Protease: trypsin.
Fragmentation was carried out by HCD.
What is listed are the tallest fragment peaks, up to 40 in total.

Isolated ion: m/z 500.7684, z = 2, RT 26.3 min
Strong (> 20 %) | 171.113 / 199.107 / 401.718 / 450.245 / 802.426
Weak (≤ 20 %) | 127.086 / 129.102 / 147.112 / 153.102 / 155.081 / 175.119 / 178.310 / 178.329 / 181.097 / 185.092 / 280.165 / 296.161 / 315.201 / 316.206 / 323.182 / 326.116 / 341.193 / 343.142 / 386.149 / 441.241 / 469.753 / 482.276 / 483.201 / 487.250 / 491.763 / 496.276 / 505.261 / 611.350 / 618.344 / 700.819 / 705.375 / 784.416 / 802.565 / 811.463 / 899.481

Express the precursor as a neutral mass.
M = (m/z − 1.00728) × 2 = 999.522 Da.

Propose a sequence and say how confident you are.
  TPPSLPSSSK, 0.99

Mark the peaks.
147.112 is y1+ | 505.261 is y5+ | 618.344 is y6+ | 705.375 is y7+ | 802.426 is y8+ | 401.718 is y8++ | 899.481 is y9+ | 450.245 is y9++ | 199.107 is b2+ | 296.161 is b3+ | 496.276 is b5+ | 129.102 is y1-H2O+ | 487.250 is y5-H2O+ | 784.416 is y8-H2O+ | 441.241 is y9-H2O++ | 181.097 is b2-H2O+ | 171.113 is a2+ | 491.763 is precursor-H2O++ | 185.092 is internal PS